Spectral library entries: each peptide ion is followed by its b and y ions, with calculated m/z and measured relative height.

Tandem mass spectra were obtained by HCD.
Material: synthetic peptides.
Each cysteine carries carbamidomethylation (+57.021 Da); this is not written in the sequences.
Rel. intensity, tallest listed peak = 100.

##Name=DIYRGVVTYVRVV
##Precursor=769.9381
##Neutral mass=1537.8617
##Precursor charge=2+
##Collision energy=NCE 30
           Mass  norm. int. [%]      annotation
-----------------------------------------------
        217.155               7              y2
        229.118               8              b2
        373.256               5              y3
        472.324               3              y4
        548.283              14              b4
        574.351               4         y10(2+)
        605.304               4              b5
        635.388               4              y5
        655.883               5         y11(2+)
        661.864              44         b11(2+)
        704.373               4              b6
        711.399              11         b12(2+)
        712.425             100         y12(2+)
        736.435              13              y6
        803.441               9              b7
        835.504              16              y7
        904.489               7              b8
        934.572               3              y8
        991.594              23              y9
       1067.552               7              b9
       1166.620               5             b10

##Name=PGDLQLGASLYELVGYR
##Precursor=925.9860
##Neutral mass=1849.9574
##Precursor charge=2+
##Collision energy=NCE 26
           Mass  norm. int. [%]      annotation
-----------------------------------------------
        175.119               6              y1
        270.108              17              b3
        338.182               2              y2
        383.193              18              b4
        395.204              23              y3
        511.251              30              b5
        607.356               9              y5
        624.335              44              b6
        681.357               6              b7
        736.399               8              y6
        752.394              20              b8
        839.426               8              b9
        899.462              22              y7
        952.510               3             b10
       1012.546              15              y8
       1099.578              41              y9
       1115.573               5             b11
       1170.615              22             y10
       1227.637             100             y11
       1244.616               5             b12
       1340.721              60             y12
       1357.700               3             b13
       1456.768              11             b14
       1468.779              23             y13
       1581.864               2             y14

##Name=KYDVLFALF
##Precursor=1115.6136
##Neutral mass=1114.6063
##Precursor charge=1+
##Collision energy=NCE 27
           Mass  norm. int. [%]      annotation
-----------------------------------------------
        292.166               3              b2
        407.193               5              b3
        506.261              14              b4
        619.345              35              b5
        766.413              43              b6
        837.451              71              b7
        950.535             100              b8

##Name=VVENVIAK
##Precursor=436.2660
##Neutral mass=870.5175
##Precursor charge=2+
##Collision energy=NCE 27
           Mass  norm. int. [%]      annotation
-----------------------------------------------
        147.113               3              y1
        199.144              33              b2
        218.150               9              y2
        328.187               1              b3
        331.234              10              y3
        386.732               5          y7(2+)
        430.302               3              y4
        442.230               4              b4
        541.298               1              b5
        544.345              12              y5
        673.388             100              y6
        772.456              31              y7

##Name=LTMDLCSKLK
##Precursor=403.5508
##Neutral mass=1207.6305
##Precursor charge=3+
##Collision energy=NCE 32
           Mass  norm. int. [%]      annotation
-----------------------------------------------
        147.113              25              y1
        215.139              22              b2
        260.197              18              y2
        318.181               5          y5(2+)
        374.723               9          y6(2+)
        388.292              11              y3
        432.236              11          y7(2+)
        461.206               3              b4
        475.324              36              y4
        497.757              13          y8(2+)
        548.280               8          y9(2+)
        635.354              69              y5
        748.439              45              y6
        863.466             100              y7
        994.506               5              y8